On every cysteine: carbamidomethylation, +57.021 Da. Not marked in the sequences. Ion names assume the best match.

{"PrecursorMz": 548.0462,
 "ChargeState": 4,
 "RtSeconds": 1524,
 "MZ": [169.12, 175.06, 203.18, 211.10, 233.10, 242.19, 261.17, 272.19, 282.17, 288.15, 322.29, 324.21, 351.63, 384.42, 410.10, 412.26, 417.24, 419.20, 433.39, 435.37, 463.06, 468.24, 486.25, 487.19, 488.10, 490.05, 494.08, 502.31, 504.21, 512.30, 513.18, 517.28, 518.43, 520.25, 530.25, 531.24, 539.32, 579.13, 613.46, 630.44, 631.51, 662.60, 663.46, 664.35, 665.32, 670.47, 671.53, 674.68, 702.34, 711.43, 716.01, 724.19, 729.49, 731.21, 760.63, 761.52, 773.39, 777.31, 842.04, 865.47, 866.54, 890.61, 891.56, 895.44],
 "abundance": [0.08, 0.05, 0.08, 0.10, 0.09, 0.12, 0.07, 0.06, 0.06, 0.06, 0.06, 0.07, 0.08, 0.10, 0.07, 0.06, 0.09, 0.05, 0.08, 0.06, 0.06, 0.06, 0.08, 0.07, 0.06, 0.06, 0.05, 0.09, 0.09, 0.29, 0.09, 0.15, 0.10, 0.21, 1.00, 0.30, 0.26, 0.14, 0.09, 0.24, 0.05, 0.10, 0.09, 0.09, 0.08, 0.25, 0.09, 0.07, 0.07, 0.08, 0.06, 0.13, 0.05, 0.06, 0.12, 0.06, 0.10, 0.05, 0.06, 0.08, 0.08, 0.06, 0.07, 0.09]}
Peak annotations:
  630.44 y5
  729.49 y6 +V
  530.25 y9²⁺ +SDK
  579.13 y10²⁺ +P
  662.60 y11²⁺ +S[Phospho]
  760.63 y13²⁺ +PV
  890.61 y15²⁺ +PY
  169.12 b2 +AP
  282.17 b3 +L
  670.47 b6 +KPY
  384.42 b7²⁺ +P
  866.54 b8 +V
  468.24 b9-H3PO4²⁺
  517.28 y4 or b9²⁺
  613.46 y11-H3PO4²⁺ or y5-NH3
  711.43 y6-H2O or y13-H3PO4²⁺
  631.51 y5 13C
  671.53 b6 13C
Proposed peptides:
1. APLKPYPVS[Phospho]PSDKVLIQEK (near certain)
Mods: phosphorylation on S9
Formula: C98H162N23O31P
Precursor mass error: +0.6 ppm
Cleavages seen: 10 of 18
Protein: Isoleucine--tRNA ligase, cytoplasmic (IARS1, P41252)
Species: Homo sapiens
Stretches of unproven order: A1-P2, P5-Y6, S11-K13, L15-K19

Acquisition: The origin of the sample is Homo sapiens. Conditions of this sample: strain: HEK293T; material: cells (anti-Flag affinity purification eluate); treatment: bait: Flag-tagged IARS1 construct; extract: anti-Flag immunoprecipitation, in-gel trypsin digest. Protein digestion was performed with trypsin. The instrument used was Orbitrap Fusion Lumos. Expect fragment mass errors of up to 0.5 m/z.